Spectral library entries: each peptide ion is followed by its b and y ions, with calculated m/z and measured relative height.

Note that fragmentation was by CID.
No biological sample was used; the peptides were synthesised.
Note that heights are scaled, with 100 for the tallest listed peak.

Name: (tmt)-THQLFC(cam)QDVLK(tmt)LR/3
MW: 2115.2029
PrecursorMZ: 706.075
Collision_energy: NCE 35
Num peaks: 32
288.203 4 y2
298.671 19 b3^2
331.218 15 b1
355.213 15 b4^2
379.776 8 y4^2
428.748 12 b5^2
429.310 100 y5^2
468.277 15 b2
486.824 8 y6^2
508.763 8 b6^2
550.853 8 y7^2
572.792 4 b7^2
596.335 35 b3
630.306 54 b8^2
645.461 12 y3
679.840 31 b9^2
709.419 8 b4
736.382 4 b10^2
758.545 12 y4
760.945 19 y10^2
824.974 19 y11^2
856.488 19 b5
857.613 23 y5
893.503 65 y12^2
915.011 23 b11^2
971.553 54 b12^2
972.640 38 y6
1016.518 4 b6
1100.699 4 y7
1259.604 35 b8
1260.730 27 y8
1407.798 4 y9

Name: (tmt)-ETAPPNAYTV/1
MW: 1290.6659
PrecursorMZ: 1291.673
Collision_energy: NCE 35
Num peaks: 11
460.260 8 b2
531.298 23 b3
628.350 5 b4
664.330 2 y6
761.383 100 y7
832.420 6 y8
839.446 13 b6
910.483 27 b7
933.468 2 y9
1073.547 37 b8
1174.594 24 b9

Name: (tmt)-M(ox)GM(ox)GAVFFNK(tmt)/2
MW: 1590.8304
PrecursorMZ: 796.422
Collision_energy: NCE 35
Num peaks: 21
376.276 62 y1
377.206 38 b1
434.227 10 b2
490.319 75 y2
506.295 1 y7^2
579.813 3 y8^2
581.262 37 b3
608.323 2 y9^2
637.387 100 y3
638.284 32 b4
709.321 29 b5
784.456 91 y4
808.389 41 b6
883.524 83 y5
954.561 30 y6
955.458 44 b7
1011.582 78 y7
1102.526 24 b8
1158.618 9 y8
1215.639 54 y9
1216.569 51 b9

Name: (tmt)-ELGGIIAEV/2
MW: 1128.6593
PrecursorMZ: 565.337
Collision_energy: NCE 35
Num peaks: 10
247.129 18 y2
318.166 27 y3
431.250 27 y4
472.297 5 b2
529.318 14 b3
544.334 9 y5
699.424 64 b5
812.508 100 b6
883.545 77 b7
1012.588 14 b8

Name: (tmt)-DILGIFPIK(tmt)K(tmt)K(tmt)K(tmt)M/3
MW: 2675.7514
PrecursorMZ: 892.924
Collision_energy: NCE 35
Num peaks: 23
345.197 76 b1
458.281 40 b2
507.316 12 y2
571.365 32 b3
611.420 12 y4^2
628.387 52 b4
728.471 68 b9^2
741.471 76 b5
790.049 40 y5^2
846.591 12 y6^2
864.574 56 y3
895.117 12 y7^2
968.651 76 y8^2
985.592 8 b7
1025.193 28 y9^2
1053.704 100 y10^2
1085.729 12 b11^2
1098.676 8 b8
1110.246 76 y11^2
1166.788 52 y12^2
1221.832 12 y4
1264.357 8 b12^2
1789.227 4 y7

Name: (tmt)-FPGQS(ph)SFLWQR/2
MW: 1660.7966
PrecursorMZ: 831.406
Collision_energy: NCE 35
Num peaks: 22
303.178 4 y2
375.208 3 y5^2
377.239 85 b1
474.291 6 b2
489.257 66 y3
531.313 8 b3
566.253 1 y8^2
594.763 12 y9^2
602.341 22 y4
643.290 24 y10^2
659.371 17 b4
749.409 21 y5
836.441 32 y6
913.402 2 b6
1003.440 6 y7
1060.470 12 b7
1131.498 1 y8
1173.554 28 b8
1188.520 55 y9
1285.573 100 y10
1359.634 6 b9
1487.692 10 b10

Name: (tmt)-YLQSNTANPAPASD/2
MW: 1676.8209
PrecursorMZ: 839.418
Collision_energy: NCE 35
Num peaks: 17
389.167 94 y4
393.234 2 b1
460.204 4 y5
506.318 3 b2
557.257 77 y6
634.376 8 b3
671.299 46 y7
721.408 9 b4
742.337 4 y8
936.499 7 b6
957.427 1 y10
1007.536 66 b7
1044.459 2 y11
1121.579 100 b8
1172.518 1 y12
1218.632 2 b9
1289.669 100 b10

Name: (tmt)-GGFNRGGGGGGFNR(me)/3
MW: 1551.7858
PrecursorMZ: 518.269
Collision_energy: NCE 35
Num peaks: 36
189.135 14 y1
254.137 3 y4^2
282.648 1 y5^2
287.192 2 b1
303.178 5 y2
311.159 2 y6^2
339.670 4 y7^2
344.213 7 b2
368.180 12 y8^2
381.216 27 b5^2
396.691 4 y9^2
409.727 15 b6^2
438.238 5 b7^2
450.246 5 y3
466.749 12 b8^2
474.742 8 y10^2
491.282 100 b3
495.259 89 b9^2
507.267 56 y4
523.770 5 b10^2
531.763 2 y11^2
552.281 18 b11^2
564.289 11 y5
605.324 84 b4
621.310 31 y6
625.815 29 b12^2
633.808 80 y13^2
678.332 13 y7
682.836 100 b13^2
735.353 10 y8
761.426 17 b5
792.375 29 y9
875.469 1 b7
948.476 3 y10
989.511 4 b9
1209.587 3 y12

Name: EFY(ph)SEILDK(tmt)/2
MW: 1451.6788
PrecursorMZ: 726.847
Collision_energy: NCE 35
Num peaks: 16
359.239 2 y4^2
376.276 41 y1
491.303 83 y2
520.148 5 b3
588.791 11 y7^2
604.387 100 y3
607.180 3 b4
662.325 14 y8^2
717.471 51 y4
736.223 5 b5
846.513 6 y5
849.307 21 b6
933.545 14 y6
962.391 18 b7
1077.418 11 b8
1176.575 4 y7

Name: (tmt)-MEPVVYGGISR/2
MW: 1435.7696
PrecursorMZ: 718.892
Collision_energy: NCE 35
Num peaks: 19
245.143 2 y5^2
361.211 20 b1
376.208 2 y7^2
432.257 1 y4
489.278 8 y5
490.253 57 b2
587.306 4 b3
652.341 12 y6
686.374 38 b4
751.410 7 y7
785.443 26 b5
850.478 3 y8
947.531 100 y9
948.506 49 b6
1005.528 5 b7
1062.549 14 b8
1076.573 23 y10
1175.633 7 b9
1262.665 8 b10

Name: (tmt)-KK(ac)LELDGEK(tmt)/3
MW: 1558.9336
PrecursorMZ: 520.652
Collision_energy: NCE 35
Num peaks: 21
264.689 4 b2^2
321.231 16 b3^2
339.187 3 y4^2
358.265 3 b1
376.276 79 y1
385.752 43 b4^2
395.729 15 y5^2
442.294 100 b5^2
460.250 8 y6^2
499.808 98 b6^2
505.318 37 y2
528.371 23 b2
562.340 63 y3
592.840 49 b8^2
601.845 2 y8^2
641.455 19 b3
677.367 58 y4
770.497 16 b4
790.451 13 y5
883.581 4 b5
919.493 2 y6

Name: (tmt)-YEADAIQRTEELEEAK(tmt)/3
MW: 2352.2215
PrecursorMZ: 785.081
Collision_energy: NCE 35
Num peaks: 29
376.276 6 y1
393.234 4 b1
447.313 13 y2
522.276 9 b2
576.355 11 y3
589.311 6 y8^2
593.313 4 b3
639.338 2 b9^2
667.362 3 y9^2
703.859 10 b10^2
705.398 11 y4
708.340 58 b4
731.391 3 y10^2
768.381 11 b11^2
818.482 13 y5
823.452 100 y12^2
824.923 19 b12^2
880.965 5 y13^2
889.444 16 b13^2
892.461 10 b6
916.484 14 y14^2
947.525 10 y6
953.965 21 b14^2
981.005 13 y15^2
989.484 7 b15^2
1020.520 5 b7
1076.567 4 y7
1176.621 1 b8
1177.615 6 y8

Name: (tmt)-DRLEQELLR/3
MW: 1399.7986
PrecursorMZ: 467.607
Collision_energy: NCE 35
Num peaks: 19
175.119 27 y1
251.153 9 b2^2
288.203 20 y2
307.695 4 b3^2
345.197 45 b1
372.216 29 b4^2
394.219 5 y6^2
401.287 25 y3
436.245 22 b5^2
501.298 84 b2
528.812 65 y8^2
530.330 27 y4
557.309 100 b7^2
614.382 96 b3
658.388 25 y5
743.425 4 b4
787.431 4 y6
900.515 5 y7
1113.610 2 b7

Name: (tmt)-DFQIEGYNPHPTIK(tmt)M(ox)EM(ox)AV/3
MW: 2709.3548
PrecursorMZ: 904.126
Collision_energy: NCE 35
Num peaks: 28
345.197 7 b1
492.266 2 b2
541.793 3 y7^2
592.317 1 y8^2
620.324 7 b3
640.843 6 y9^2
709.373 3 y10^2
715.849 38 b10^2
733.408 9 b4
757.899 11 y11^2
764.375 2 b11^2
814.921 4 y12^2
862.451 100 b5
871.441 48 b13^2
919.472 10 b6
924.963 2 y14^2
969.495 3 y6
989.484 2 y15^2
1046.026 3 y16^2
1050.070 3 b14^2
1082.536 12 b7
1183.626 6 y8
1196.578 41 b8
1280.679 26 y9
1293.631 1 b9
1417.738 1 y10
1430.690 7 b10
1514.791 1 y11